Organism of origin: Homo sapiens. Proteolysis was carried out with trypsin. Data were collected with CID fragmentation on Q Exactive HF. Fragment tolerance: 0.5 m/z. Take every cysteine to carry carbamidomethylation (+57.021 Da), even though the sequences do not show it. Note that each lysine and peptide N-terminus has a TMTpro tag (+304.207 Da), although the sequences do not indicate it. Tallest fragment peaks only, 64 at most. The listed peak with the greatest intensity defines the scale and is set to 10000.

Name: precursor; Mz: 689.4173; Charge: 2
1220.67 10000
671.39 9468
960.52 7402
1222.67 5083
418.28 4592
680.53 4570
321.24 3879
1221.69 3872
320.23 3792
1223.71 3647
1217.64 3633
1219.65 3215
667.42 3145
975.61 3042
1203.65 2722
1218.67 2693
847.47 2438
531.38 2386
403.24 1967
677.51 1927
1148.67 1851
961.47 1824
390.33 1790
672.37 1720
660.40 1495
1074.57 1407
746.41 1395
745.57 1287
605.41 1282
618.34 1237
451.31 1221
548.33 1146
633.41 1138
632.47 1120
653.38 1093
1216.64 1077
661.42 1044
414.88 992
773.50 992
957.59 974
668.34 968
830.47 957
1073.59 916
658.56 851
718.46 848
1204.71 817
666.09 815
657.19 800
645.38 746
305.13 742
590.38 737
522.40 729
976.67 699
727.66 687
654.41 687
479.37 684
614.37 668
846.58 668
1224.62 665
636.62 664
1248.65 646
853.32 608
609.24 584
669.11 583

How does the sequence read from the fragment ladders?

The precursor at m/z 689.4173, charge 2+, has a neutral mass of 1376.820 Da.

y ions, from the C-terminus, starting at water plus a proton (19.018):
y(n) 403.24: +384.22 = residues not identified by this step
y(n) 633.41: +230.17 = perhaps D + D, or E + T, or M + V (order unknown)
y(n) 746.41: +113.00 = L/I
y(n) 847.47: +101.06 = T
y(n) 960.52: +113.05 = L/I
Last y ion to whole peptide (MH+): 417.31 = L/I with the terminal +304.21

From the N-terminus, the b series, with one proton (1.007) as its origin:
b1 418.28: +417.27 = L/I with the terminal +304.21
b2 531.38: +113.10 = L/I
b3 632.47: +101.09 = T
b4 745.57: +113.10 = L/I
b5 846.58: +101.01 = T
b6 975.61: +129.03 = E
b7 1074.57: +98.96 = V
b8 1203.65: +129.08 = E
MH+ less water exceeds the last b ion by 156.17, corresponding to R

With a calculated mass of 1376.820 Da, ILTLTEVER is the matched peptide. The ladders do not distinguish L from I.

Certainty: high, 99%
Explained peaks: a1 = 390.33 | y3 = 403.24 | b1 = 418.28 | b2 = 531.38 | b3-H2O = 614.37 | b3 = 632.47 | y5 = 633.41 | p-H2O^2+ = 680.53 | b4 = 745.57 | y6 = 746.41 | y7-NH3 = 830.47 | b5 = 846.58 | y7 = 847.47 | b6-H2O = 957.59 | y8 = 960.52 | y8 M+1 = 961.47 | b6 = 975.61 | b6 M+1 = 976.67 | b7 = 1074.57 | b8 = 1203.65 | b8 M+1 = 1204.71